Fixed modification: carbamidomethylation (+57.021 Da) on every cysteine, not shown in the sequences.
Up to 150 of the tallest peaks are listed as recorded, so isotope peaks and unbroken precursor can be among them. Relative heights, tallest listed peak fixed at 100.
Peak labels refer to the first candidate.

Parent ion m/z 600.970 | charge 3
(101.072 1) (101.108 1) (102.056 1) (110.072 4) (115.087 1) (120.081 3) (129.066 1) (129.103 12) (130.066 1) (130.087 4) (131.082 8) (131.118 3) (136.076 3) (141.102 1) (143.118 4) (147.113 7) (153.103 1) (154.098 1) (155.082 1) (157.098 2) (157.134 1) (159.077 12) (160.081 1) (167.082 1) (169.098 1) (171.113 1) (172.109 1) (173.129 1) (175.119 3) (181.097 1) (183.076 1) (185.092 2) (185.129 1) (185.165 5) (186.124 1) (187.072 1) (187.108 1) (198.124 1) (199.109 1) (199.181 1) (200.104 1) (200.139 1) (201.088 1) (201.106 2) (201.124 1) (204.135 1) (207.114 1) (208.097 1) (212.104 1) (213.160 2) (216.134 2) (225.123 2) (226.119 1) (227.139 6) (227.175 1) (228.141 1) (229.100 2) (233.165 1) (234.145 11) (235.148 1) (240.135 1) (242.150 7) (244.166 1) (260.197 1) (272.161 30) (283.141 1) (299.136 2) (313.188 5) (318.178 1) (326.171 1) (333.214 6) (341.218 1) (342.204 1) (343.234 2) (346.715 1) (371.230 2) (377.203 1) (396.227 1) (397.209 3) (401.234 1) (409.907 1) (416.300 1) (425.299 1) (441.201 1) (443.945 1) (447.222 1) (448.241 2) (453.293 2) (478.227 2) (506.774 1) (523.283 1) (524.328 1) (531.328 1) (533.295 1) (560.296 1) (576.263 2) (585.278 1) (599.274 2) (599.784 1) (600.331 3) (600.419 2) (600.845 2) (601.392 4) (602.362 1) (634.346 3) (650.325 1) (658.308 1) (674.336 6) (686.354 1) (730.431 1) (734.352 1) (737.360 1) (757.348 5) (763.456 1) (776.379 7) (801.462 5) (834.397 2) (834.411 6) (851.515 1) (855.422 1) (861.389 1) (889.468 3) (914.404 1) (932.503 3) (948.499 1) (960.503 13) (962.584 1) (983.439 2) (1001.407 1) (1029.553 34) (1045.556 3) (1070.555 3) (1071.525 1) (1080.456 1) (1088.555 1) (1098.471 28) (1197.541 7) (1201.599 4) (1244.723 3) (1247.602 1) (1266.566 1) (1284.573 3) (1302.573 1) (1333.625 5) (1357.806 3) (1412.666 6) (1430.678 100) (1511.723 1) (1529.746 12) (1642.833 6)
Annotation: y_13 at 1430.678, b_3 at 272.161, b_2 at 159.077, y_14 at 1529.746, y_1-H2O at 129.103, y_2 at 234.145, a_2 at 131.082, y_1 at 147.113, y_13-H2O at 1412.666, y_6 at 674.336, y_3 at 333.214, y_15 at 1642.833, y_12 at 1333.625, int LV-CO at 185.165, y_1-NH3 at 130.087, a_4 at 343.234, b_4 at 371.230, y_2-H2O at 216.134, y_4 at 448.241, int PS at 185.092, int LV at 213.160, int PS-CO at 157.098, y_2 13C at 235.148, int AL at 185.129, int VS-H2O at 169.098, E immonium at 102.056, int PS-H2O at 167.082, a_3 at 244.166, int AL-CO at 157.134, int VS at 187.108, y_14-H2O at 1511.723, y_12-H2O++ at 658.308, int PEDV at 441.201, y_8-H2O at 914.404, b_2 13C at 160.081, K immonium at 101.108
Top candidate: SALVPSASREEPEDVSK
Chance of being right: 0.99
Other candidates: none in contention
Mods: none; Monoisotopic mass: 1799.8901 Da; Backbone bonds with an ion: 9 of 16; Protein match: Uncharacterized protein (Tb09.211.2700, Q38DN4); Protein's organism: Trypanosoma brucei; Precursor neutral mass: 1799.888 Da

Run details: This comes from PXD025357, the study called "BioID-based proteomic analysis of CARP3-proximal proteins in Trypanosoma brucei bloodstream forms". Sample: Trypanosoma brucei. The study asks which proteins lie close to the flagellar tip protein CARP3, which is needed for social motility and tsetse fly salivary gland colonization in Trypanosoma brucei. Sample details: material: cells; time: bloodstream form. Peptides were produced with trypsin as the protease. Spectra from Q Exactive. These are deconvoluted peaks, so an ion of higher charge, the precursor included, can appear at its 1+ m/z.